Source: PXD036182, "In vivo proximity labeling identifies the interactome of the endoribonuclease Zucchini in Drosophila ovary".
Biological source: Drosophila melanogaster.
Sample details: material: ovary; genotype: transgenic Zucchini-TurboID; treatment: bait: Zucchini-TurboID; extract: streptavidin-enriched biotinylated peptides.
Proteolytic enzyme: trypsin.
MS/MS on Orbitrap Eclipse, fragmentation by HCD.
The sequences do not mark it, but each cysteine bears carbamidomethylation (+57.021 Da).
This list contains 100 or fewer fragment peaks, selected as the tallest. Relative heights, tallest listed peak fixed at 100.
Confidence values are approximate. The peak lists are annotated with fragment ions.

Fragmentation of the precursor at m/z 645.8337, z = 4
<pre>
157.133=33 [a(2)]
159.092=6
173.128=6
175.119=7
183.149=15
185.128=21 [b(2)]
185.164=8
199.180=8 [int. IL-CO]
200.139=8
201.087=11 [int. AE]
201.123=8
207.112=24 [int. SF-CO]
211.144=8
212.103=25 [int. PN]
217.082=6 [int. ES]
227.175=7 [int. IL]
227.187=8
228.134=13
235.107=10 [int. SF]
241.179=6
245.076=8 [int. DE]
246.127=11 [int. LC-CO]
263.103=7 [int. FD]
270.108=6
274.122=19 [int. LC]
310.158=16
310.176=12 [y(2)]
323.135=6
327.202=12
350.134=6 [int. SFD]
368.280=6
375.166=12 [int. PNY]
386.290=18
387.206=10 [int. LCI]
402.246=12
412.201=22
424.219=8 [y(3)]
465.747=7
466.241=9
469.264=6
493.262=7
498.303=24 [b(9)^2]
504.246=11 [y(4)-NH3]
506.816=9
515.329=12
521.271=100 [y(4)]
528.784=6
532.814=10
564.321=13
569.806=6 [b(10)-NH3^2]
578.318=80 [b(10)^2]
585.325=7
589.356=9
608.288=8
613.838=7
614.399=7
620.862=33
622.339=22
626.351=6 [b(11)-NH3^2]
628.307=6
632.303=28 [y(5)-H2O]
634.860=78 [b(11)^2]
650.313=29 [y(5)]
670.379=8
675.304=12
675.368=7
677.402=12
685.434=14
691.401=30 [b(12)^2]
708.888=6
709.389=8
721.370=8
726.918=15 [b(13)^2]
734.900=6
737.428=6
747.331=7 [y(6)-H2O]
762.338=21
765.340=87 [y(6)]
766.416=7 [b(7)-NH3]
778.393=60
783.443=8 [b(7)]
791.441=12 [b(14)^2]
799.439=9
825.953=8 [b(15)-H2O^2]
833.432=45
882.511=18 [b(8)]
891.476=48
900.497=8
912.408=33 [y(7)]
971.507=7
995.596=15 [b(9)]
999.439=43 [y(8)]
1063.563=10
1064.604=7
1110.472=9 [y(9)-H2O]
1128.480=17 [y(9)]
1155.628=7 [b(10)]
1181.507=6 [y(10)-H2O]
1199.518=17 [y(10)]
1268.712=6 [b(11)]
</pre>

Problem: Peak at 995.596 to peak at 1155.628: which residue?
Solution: A gap of 160.032 fits cysteine (C) with carbamidomethylation, residue mass 160.031.

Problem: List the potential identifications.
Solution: ALDKRQAVLCILAESFDEPNYK - almost certain

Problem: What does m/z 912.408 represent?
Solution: The peak at m/z 912.408 is y(7): the last 7 residues (FDEPNYK), charge 1+.

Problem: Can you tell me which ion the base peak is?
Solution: The annotation at m/z 521.271 is y(4), which stands for the last 4 residues (PNYK), charge 1+.

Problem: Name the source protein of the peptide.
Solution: Small ribosomal subunit protein eS12 (RpS12, P80455), residues 48 to 69.

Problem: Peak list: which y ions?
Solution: y2, y3, y4, y5, y6, y7, y8, y9 and y10.